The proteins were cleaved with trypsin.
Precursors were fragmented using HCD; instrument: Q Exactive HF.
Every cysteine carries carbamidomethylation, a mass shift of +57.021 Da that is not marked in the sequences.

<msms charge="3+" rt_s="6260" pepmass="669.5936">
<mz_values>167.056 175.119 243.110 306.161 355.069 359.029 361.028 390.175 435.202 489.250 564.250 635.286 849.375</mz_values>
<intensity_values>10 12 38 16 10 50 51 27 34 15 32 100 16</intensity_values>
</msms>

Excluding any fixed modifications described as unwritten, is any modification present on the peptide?
Yes, the peptide has phosphorylation on S6.

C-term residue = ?
R, arginine.

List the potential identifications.
NQFVES[Phospho]DEEDVAEEMR (high)

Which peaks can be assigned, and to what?
175.119 → y1
306.161 → y2
435.202 → y3
564.250 → y4
635.286 → y5
849.375 → y7
243.110 → b2
390.175 → b3
489.250 → b4

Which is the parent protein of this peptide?
UBA domain-containing protein (CELE_T24B8.7, G5EG81), residues 199 to 214.

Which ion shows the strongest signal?
Ion y5 is the peak at m/z 635.286: the last 5 residues (AEEMR), charge 1+.

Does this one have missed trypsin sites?
No missed cleavages.

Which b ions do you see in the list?
b2, b3 and b4.